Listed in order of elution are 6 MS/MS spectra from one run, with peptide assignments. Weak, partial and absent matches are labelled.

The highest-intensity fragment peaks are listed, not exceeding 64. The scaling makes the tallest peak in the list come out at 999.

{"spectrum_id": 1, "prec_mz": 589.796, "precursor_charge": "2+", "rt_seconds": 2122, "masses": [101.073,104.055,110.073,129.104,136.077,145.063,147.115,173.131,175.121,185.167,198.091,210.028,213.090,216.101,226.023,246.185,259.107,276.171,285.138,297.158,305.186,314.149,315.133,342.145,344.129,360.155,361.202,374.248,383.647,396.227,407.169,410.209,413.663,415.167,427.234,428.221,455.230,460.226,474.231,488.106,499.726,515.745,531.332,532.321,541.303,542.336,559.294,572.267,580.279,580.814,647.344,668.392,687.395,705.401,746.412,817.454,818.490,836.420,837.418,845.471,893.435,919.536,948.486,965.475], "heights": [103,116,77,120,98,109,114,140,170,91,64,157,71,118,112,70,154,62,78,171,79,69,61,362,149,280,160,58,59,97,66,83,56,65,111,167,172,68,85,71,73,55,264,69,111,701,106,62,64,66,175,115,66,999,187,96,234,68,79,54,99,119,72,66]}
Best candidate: ETMAVN(deam)NLASK [leaning, 75%]; ETMAVNN(deam)LASK [doubtful, 10%]
These differ only in where the modification sits.
Matched peaks (top candidate): 746.412 (y7), 647.344 (y6), 344.129 (b3-H2O), 129.104 (y1-H2O), 104.055 (imm(M)), 147.115 (y1), 817.454 (y8), 305.186 (y3), 948.486 (y9), 213.090 (b2-H2O), 532.321 (y5), 415.167 (b4-H2O)

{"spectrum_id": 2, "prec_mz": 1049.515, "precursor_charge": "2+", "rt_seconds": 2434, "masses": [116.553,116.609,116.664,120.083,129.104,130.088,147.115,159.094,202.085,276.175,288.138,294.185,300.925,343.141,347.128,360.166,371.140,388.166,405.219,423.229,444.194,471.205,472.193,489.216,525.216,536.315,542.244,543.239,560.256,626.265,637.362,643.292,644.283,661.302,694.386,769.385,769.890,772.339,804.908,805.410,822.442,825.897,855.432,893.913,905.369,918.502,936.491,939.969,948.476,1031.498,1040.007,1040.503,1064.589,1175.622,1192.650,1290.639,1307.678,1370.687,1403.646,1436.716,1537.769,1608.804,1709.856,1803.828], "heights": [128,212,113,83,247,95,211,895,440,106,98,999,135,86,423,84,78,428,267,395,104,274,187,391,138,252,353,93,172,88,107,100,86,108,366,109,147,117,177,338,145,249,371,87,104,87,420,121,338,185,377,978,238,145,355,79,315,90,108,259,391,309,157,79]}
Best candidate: SNWTVAEDQKNQGTLEFK picked at isotope +3 [leaning, 75%]; SNWTAVEDQKNQGTLEFK picked at isotope +3 [doubtful, 10%]
These differ by one swap of neighbours.
Matched peaks (top candidate): 294.185 (y2), 159.094 (imm(W)), 202.085 (b2), 388.166 (b3), 936.491 (y8), 423.229 (y3), 489.216 (b4), 694.386 (y6), 1192.650 (y10), 1307.678 (y11), 471.205 (b4-H2O), 405.219 (y3-H2O), 1436.716 (y12), 536.315 (y4), 129.104 (y1-H2O), 1064.589 (y9), 147.115 (y1), 472.193 (b4-NH3), 1175.622 (y10-NH3), 822.442 (y7), 637.362 (y5), 276.175 (y2-H2O), 288.138 (internal-WT), 130.088 (y1-NH3), 120.083 (imm(F)), 1290.639 (y11-NH3), 371.140 (b3-NH3)

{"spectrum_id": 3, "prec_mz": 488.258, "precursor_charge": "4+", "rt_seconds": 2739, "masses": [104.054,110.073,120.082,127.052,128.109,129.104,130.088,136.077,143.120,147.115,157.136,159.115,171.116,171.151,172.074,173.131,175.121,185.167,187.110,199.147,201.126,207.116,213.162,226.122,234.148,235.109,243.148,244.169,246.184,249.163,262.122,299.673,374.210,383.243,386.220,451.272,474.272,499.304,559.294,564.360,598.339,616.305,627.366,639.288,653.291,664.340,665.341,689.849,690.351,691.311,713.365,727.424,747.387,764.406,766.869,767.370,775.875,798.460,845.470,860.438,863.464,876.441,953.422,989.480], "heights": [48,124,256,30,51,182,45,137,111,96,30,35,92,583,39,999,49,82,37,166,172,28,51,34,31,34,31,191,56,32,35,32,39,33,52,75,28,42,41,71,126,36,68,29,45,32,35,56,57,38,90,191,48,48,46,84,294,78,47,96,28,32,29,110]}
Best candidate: VVSIGDFNKEFDGGTHVK picked at isotope +1 [confident, 99%]
Monoisotopic mass: 1947.9690 Da | Intensity explained: 43% | Bonds covered: 11 of 17 | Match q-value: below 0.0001
Matched peaks: 171.151 (a2), 775.875 (y14++), 120.082 (imm(F)), 129.104 (y1-H2O), 199.147 (b2), 598.339 (y6), 110.073 (imm(H)), 989.480 (y9), 147.115 (y1), 860.438 (y8), 713.365 (y7), 767.370 (y14-NH3++), 690.351 (y12++ 13C), 246.184 (y2), 689.849 (y12++), 766.869 (y14-H2O++), 130.088 (y1-NH3), 559.294 (y10++), 383.243 (y3), 299.673 (y6++)

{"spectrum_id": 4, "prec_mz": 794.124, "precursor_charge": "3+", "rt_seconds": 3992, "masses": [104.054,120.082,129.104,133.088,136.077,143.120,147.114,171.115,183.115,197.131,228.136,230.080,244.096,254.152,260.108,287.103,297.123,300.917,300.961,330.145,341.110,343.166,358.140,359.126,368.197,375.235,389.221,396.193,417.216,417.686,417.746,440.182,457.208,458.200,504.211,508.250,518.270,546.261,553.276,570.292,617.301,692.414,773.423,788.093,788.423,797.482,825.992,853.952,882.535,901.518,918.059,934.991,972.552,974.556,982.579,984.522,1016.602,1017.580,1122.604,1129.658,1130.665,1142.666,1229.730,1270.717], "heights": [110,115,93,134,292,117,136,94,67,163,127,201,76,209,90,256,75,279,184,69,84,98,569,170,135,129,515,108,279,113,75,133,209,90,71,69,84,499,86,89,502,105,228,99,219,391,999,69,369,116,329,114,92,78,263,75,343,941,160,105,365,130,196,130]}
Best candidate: (+26)-LGGYEAIGPILQGLAKPVSDLSR [fairly confident, 85%]
Monoisotopic mass: 2379.3162 Da | Intensity explained: 47% | Bonds covered: 14 of 22 | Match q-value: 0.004
Matched peaks: 825.992 (y16++), 389.221 (a4), 617.301 (b6), 546.261 (b5), 797.482 (y15++), 882.535 (y17++), 918.059 (y18++), 136.077 (imm(Y)), 417.216 (b4), 982.579 (y19++), 773.423 (y7), 254.152 (b3), 197.131 (b2), 1270.717 (y12), 1142.666 (y11), 375.235 (y3), 143.120 (internal-IG-CO), 901.518 (y8), 692.414 (y13++), 171.115 (internal-IG), 972.552 (y9), 518.270 (a5)

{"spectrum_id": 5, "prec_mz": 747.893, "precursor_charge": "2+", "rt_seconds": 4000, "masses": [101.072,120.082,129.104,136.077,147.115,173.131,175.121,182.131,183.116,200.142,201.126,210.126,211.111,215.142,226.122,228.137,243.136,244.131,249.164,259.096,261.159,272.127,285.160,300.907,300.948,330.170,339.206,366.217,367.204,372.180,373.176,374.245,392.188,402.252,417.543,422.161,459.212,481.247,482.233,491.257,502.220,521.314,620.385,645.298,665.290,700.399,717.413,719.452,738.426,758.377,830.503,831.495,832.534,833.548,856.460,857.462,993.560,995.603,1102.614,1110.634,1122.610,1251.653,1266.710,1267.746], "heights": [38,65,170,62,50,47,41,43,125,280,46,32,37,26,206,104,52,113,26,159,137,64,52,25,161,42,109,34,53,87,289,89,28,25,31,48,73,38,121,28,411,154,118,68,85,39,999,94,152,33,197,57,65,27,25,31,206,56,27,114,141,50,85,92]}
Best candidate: (carb)-SIEEYIPFANLR [fairly confident, 90%]
Monoisotopic mass: 1493.7514 Da | Intensity explained: 55% | Bonds covered: 7 of 11 | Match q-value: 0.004
Matched peaks: 717.413 (y6), 502.220 (b4), 373.176 (b3), 200.142 (internal-NL-CO), 993.560 (y8), 226.122 (b2-H2O), 830.503 (y7), 259.096 (internal-EE), 1122.610 (y9), 244.131 (b2), 228.137 (internal-NL), 372.180 (internal-IEE), 665.290 (b5), 120.082 (imm(F)), 136.077 (imm(Y)), 243.136 (internal-IE), 1251.653 (y10), 422.161 (internal-EEY), 175.121 (y1), 215.142 (internal-IE-CO), 402.252 (y3)

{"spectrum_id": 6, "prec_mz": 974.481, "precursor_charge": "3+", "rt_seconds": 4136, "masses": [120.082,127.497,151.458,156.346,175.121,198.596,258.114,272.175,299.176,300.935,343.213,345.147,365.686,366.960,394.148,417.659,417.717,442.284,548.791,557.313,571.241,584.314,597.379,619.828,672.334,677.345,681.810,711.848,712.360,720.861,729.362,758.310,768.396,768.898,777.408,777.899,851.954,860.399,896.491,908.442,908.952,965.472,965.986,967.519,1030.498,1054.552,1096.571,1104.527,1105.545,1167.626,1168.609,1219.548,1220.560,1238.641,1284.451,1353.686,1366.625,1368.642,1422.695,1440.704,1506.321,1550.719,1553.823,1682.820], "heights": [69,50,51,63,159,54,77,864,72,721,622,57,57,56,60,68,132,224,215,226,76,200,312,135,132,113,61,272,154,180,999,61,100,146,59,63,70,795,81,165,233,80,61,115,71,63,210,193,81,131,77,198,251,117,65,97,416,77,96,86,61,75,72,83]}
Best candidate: LLRVDPSDAEAADSIFDMLMGDDVAPR picked at isotope +2 [confident, 99%]
Monoisotopic mass: 2918.3790 Da | Intensity explained: 76% | Bonds covered: 19 of 26 | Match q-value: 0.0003
Matched peaks: 729.362 (y7), 272.175 (y2), 860.399 (y8), 343.213 (y3), 1366.625 (y12), 597.379 (b5), 711.848 (b14-H2O++), 1220.560 (y11 13C), 557.313 (y5), 442.284 (y4), 548.791 (b10++), 1096.571 (b10), 584.314 (b11++), 1219.548 (y11), 1104.527 (y10), 720.861 (b14++), 908.442 (b17++), 175.121 (y1), 768.898 (b15-NH3++), 619.828 (b12++), 672.334 (y6), 1167.626 (b11), 1238.641 (b12), 967.519 (b9), 677.345 (b13++), 768.396 (b15-H2O++), 1353.686 (b13), 1422.695 (b14-H2O), 1440.704 (b14), 1682.820 (b16-H2O), 896.491 (b8), 965.472 (b18-NH3++), 571.241 (internal-PSDAEA), 1553.823 (b15), 1030.498 (b19++), 120.082 (imm(F)), 394.148 (internal-FDM), 777.408 (b15++), 345.147 (internal-AADS)

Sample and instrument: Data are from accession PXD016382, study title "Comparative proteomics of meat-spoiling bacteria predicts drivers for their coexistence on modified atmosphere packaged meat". Sample details: material: bacterial cells; medium: meat simulation medium; time: exponential growth phase. Proteins were cut into peptides with trypsin. Data were collected with HCD fragmentation on Q Exactive HF-X.